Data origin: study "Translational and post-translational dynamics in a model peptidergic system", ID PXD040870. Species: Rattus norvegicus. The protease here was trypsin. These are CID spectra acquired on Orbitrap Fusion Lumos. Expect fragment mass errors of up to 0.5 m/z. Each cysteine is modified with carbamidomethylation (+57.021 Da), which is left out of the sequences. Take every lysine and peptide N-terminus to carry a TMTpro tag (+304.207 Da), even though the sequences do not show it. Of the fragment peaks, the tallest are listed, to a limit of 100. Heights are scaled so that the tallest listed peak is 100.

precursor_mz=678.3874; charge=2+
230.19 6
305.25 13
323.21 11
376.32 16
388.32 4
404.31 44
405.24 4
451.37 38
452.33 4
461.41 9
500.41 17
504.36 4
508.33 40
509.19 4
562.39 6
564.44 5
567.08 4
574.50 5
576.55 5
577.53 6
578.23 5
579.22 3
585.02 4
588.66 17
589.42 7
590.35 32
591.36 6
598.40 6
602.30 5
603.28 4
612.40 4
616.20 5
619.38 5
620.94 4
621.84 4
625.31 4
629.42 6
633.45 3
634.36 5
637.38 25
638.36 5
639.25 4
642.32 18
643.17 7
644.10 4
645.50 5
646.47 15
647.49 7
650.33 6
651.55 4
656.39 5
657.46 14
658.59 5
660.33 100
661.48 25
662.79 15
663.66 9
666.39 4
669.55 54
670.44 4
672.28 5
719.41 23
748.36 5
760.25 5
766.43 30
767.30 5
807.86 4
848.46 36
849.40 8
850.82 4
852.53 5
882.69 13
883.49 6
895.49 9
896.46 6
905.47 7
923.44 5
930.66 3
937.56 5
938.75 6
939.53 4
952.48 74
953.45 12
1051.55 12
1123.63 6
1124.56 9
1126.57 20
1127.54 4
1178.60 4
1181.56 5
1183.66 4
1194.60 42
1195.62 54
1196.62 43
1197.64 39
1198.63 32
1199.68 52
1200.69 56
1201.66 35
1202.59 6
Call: VGEEEGK (confident)
Elemental formula: C46[13C]14H100N10[15N]4O20
Precursor error: +1.0 ppm
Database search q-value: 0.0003
Order not fixed by the main ion series: none
Assigned peaks: 376.32 (a1), 404.31 (b1), 405.24 (b1 M+1), 451.37 (y1), 452.33 (y1 M+1), 461.41 (b2), 508.33 (y2), 509.19 (y2 M+1), 562.39 (a3), 590.35 (b3), 591.36 (b3 M+1), 619.38 (y3-H2O), 637.38 (y3), 638.36 (y3 M+1), 669.55 (prec-H2O^2+), 719.41 (b4), 748.36 (y4-H2O), 766.43 (y4), 767.30 (y4 M+1), 848.46 (b5), 849.40 (b5 M+1), 895.49 (y5), 896.46 (y5 M+1), 905.47 (b6), 952.48 (y6), 953.45 (y6 M+1)